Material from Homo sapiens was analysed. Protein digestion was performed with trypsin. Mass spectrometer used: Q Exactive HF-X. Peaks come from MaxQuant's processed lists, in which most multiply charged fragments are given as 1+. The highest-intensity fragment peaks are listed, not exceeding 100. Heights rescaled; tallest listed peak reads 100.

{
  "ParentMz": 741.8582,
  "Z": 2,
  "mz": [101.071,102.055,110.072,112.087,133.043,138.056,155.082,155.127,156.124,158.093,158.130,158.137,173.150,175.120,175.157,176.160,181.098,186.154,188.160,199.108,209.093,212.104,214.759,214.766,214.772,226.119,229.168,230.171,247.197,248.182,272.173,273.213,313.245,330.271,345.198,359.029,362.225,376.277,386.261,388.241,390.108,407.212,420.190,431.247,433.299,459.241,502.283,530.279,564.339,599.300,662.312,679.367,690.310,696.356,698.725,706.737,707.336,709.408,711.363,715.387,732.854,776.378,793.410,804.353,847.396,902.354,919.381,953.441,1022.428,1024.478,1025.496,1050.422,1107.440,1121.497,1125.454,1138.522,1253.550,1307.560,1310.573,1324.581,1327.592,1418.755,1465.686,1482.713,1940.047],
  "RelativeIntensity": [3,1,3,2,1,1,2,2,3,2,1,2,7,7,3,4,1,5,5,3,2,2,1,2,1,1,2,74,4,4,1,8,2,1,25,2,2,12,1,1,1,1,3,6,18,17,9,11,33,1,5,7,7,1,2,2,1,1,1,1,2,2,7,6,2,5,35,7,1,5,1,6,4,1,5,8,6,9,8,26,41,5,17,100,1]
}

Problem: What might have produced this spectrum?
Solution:
1. [+229.1629]-DNAC[+57.0215]NDMGK[+229.1629] 0.99

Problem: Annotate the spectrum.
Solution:
  1482.71 precursor
  230.17 tag ion
  919.38 b6
  564.34 y3
  345.20 b1
  433.30 y2
  459.24 b2
  376.28 y1
  530.28 b3
  502.28 a3
  1138.52 y8
  690.31 b4
  793.41 y5
  953.44 y6
  679.37 y4
  804.35 b5
  1050.42 b7
  431.25 a2
  662.31 a4
  1024.48 y7
  902.35 b6-NH3
  1107.44 b8
  732.85 precursor-H2O(2+)
  776.38 y5-NH3
  390.11 int. C[+57.0215]ND
  1022.43 a7
  133.04 immonium C(cam)
  1121.50 y8-NH3